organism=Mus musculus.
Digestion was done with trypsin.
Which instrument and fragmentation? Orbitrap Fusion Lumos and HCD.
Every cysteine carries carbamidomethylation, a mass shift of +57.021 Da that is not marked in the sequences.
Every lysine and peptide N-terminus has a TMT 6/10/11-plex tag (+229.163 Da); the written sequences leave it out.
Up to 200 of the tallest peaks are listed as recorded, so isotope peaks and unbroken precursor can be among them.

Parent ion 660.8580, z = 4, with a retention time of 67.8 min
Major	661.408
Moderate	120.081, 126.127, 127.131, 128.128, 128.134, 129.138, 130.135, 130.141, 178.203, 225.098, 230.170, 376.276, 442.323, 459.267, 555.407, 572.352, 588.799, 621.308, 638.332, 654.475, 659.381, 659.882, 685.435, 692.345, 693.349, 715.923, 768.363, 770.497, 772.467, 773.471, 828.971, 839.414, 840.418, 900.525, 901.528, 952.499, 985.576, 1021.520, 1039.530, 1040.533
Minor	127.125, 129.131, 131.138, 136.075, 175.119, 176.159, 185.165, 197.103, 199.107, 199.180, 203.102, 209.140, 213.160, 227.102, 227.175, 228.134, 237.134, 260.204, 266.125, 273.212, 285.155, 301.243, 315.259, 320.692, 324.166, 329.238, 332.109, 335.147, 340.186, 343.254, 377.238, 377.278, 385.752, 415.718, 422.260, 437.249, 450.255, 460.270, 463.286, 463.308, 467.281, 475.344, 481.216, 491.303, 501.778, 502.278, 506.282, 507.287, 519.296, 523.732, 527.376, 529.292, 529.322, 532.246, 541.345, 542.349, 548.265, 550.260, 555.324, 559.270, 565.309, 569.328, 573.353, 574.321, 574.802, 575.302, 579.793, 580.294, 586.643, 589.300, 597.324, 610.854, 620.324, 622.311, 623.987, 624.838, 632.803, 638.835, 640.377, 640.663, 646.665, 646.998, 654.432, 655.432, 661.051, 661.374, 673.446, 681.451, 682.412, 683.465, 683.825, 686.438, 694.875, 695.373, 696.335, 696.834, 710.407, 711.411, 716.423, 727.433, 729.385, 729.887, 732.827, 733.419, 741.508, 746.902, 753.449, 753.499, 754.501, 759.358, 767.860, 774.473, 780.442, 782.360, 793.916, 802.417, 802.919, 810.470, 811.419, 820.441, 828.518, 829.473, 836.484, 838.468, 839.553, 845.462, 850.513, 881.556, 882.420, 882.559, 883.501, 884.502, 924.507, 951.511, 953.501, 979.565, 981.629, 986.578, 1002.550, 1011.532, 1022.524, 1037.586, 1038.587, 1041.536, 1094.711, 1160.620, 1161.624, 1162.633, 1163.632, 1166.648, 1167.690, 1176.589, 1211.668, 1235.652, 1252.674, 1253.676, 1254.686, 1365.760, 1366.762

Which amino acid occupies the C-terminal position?
Arginine [R].

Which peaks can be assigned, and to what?
175.119 is y1 +R; 459.267 is y4 +GNI; 572.352 is y5 +L; 685.435 is y6 +L; 772.467 is y7 +S; 900.525 is y8 +Q; 1037.586 is y9 +H; 519.296 is y9(2+); 1252.674 is y11 +SQ; 1365.760 is y12 +I; 377.238 is b1 +F; 506.282 is b2 +E; 621.308 is b3 +N(deam); 692.345 is b4 +A; 839.414 is b5 +F; 952.499 is b6 +L; 1039.530 is b7 +S; 1176.589 is b8 +H; 588.799 is b8(2+); 638.332 is b9(2+) +V; 694.875 is b10(2+) +I; 802.417 is b12(2+) +SQ; 555.324 is y5-NH3; 883.501 is y8-NH3; 574.321 is y10-H2O(2+); 1235.652 is y11-NH3; 1021.520 is b7-H2O; 579.793 is b8-H2O(2+); 729.385 is b11-H2O(2+); 811.419 is a5; 924.507 is a6; 1011.532 is a7; 185.165 is int. VI-CO; 197.103 is int. SH-CO; 199.180 is int. LL-CO; 209.140 is int. HV-CO; 213.160 is int. VI; 225.098 is int. SH; 227.175 is int. LL; 228.134 is int. NI; 237.134 is int. HV; 266.125 is int. QH; 285.155 is int. LGN; 324.166 is int. SHV; 437.249 is int. LSHV; 481.216 is int. SQHQ; 120.081 is Imm-F; 230.170 is cleaved tag; 126.127 is reporter; 127.125 is reporter; 127.131 is reporter; 128.128 is reporter; 128.134 is reporter; 129.131 is reporter; 129.138 is reporter; 130.135 is reporter; 130.141 is reporter; 131.138 is reporter; 460.270 is y4 isotope; 507.287 is b2 isotope; 573.353 is y5 isotope; 580.294 is b8-H2O(2+) isotope; 589.300 is b8(2+) isotope; 622.311 is b3 isotope; 638.835 is b9(2+) isotope; 686.438 is y6 isotope; 693.349 is b4 isotope; 695.373 is b10(2+) isotope; 729.887 is b11-H2O(2+) isotope; 773.471 is y7 isotope; 774.473 is y7 2nd isotope; 802.919 is b12(2+) isotope; 840.418 is b5 isotope; 884.502 is y8-NH3 isotope; 901.528 is y8 isotope; 953.501 is b6 isotope; 1022.524 is b7-H2O isotope; 1038.587 is y9 isotope; 1040.533 is b7 isotope; 1041.536 is b7 2nd isotope; 1253.676 is y11 isotope; 1254.686 is y11 2nd isotope; 1366.762 is y12 isotope

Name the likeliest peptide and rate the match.
FEN(deam)AFLSHVISQHQSLLGNIR
Probability: 0.99

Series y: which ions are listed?
y1, y4, y5, y6, y7, y8, y9, y11 and y12.

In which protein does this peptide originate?
ATP synthase F(1) complex subunit alpha, mitochondrial (Atp5f1a, Q03265), residues 507 to 527.